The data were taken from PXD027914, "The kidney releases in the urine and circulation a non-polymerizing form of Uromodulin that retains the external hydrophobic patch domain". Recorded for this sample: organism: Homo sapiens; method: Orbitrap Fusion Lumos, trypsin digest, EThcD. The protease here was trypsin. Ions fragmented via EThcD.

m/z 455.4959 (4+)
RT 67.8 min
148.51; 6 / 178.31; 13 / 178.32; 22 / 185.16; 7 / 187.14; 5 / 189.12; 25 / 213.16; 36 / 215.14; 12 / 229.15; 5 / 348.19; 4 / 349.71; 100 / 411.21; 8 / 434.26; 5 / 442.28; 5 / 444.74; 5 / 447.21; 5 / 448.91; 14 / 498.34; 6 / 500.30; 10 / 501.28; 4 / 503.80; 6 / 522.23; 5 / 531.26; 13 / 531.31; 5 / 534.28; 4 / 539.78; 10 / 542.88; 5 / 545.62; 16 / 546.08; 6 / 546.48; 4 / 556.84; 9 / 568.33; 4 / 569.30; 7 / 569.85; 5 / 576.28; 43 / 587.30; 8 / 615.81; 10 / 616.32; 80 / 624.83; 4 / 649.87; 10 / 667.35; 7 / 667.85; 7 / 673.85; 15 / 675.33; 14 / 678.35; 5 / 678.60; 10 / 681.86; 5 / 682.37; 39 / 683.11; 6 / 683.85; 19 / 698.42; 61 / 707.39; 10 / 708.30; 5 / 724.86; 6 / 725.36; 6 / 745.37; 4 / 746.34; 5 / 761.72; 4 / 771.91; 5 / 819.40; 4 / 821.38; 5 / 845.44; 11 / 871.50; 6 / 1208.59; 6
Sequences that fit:
* LAIGDRVEKLEGDEFK (confidence 90%)
Calculated mass: 1817.9523 Da; Explained intensity: 15%; Precursor neutral mass: 1817.954 Da; Order not fixed by the main ion series: I3-G4, R6-E8, E11-G12
What each peak is:
148.51; 6 ? / 178.31; 13 ? / 178.32; 22 ? / 185.16; 7 ? / 187.14; 5 ? / 189.12; 25 ? / 213.16; 36 ? / 215.14; 12 ? / 229.15; 5 ? / 348.19; 4 ? / 349.71; 100 ? / 411.21; 8 ? / 434.26; 5 ? / 442.28; 5 ? / 444.74; 5 ? / 447.21; 5 ? / 448.91; 14 ? / 498.34; 6 ? / 500.30; 10 c9²⁺ / 501.28; 4 ? / 503.80; 6 ? / 522.23; 5 z4 / 531.26; 13 ? / 531.31; 5 ? / 534.28; 4 ? / 539.78; 10 ? / 542.88; 5 ? / 545.62; 16 y14³⁺ / 546.08; 6 ? / 546.48; 4 ? / 556.84; 9 c10²⁺ / 568.33; 4 ? / 569.30; 7 y15³⁺ / 569.85; 5 ? / 576.28; 43 ? / 587.30; 8 ? / 615.81; 10 ? / 616.32; 80 ? / 624.83; 4 ? / 649.87; 10 c12²⁺ / 667.35; 7 z11²⁺ / 667.85; 7 z11²⁺ 13C / 673.85; 15 ? / 675.33; 14 ? / 678.35; 5 ? / 678.60; 10 ? / 681.86; 5 ? / 682.37; 39 ? / 683.11; 6 ? / 683.85; 19 ? / 698.42; 61 ? / 707.39; 10 c13²⁺ / 708.30; 5 z6 / 724.86; 6 z12²⁺ / 725.36; 6 z12²⁺ 13C / 745.37; 4 ? / 746.34; 5 ? / 761.72; 4 ? / 771.91; 5 c14²⁺ / 819.40; 4 ? / 821.38; 5 z7 / 845.44; 11 c15²⁺ / 871.50; 6 c8 / 1208.59; 6 ?